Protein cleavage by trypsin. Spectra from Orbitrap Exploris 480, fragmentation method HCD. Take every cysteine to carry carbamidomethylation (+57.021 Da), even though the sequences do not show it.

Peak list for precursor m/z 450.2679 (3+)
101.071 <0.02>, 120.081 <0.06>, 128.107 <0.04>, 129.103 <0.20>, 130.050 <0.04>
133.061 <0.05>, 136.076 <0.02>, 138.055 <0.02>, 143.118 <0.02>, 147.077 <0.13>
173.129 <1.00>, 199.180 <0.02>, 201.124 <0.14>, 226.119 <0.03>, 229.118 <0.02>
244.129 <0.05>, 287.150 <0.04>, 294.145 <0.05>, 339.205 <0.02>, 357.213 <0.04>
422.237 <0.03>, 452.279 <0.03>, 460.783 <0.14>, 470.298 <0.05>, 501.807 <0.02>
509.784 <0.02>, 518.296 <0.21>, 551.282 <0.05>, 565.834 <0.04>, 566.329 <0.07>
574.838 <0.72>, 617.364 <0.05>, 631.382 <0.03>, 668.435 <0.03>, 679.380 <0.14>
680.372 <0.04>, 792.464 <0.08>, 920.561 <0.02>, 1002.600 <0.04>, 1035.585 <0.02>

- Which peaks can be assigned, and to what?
  101.071,imm(Q)
120.081,imm(F)
130.050,y1-NH3+
147.077,y1+
173.129,a2+
201.124,b2+
229.118,int ID
244.129,int DK
294.145,y2+
357.213,int IDK
422.237,y3+
460.783,y7++
470.298,int IIDK
509.784,y8-NH3++
518.296,y8++
551.282,y4+
565.834,y9-H2O++
566.329,y9-NH3++
574.838,y9++
631.382,y10++
679.380,y5+
792.464,y6+
920.561,y7+
1035.585,y8+

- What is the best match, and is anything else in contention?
  SIIDKIKEKFQ (confident, 99%)

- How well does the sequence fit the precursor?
  The calculated m/z comes out at 450.2660, for an error of +4.2 ppm.

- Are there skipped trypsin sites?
  After K5, K7 and K9; 3 in total.